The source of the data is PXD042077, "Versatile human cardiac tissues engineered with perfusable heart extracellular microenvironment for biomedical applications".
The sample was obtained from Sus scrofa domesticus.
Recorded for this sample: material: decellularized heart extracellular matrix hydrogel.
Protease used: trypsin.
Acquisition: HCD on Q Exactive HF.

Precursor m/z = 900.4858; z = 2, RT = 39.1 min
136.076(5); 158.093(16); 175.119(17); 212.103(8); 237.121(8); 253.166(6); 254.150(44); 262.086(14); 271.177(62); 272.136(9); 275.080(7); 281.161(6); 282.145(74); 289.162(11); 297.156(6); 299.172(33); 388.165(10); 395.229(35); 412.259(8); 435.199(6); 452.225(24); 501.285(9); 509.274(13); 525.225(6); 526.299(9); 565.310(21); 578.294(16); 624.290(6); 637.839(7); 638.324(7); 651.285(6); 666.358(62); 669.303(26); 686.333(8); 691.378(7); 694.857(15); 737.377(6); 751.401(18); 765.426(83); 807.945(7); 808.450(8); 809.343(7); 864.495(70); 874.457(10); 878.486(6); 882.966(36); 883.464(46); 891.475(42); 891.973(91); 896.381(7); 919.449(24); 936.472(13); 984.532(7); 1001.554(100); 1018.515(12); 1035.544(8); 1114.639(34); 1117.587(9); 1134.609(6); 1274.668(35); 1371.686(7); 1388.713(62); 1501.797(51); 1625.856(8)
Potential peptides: unidentified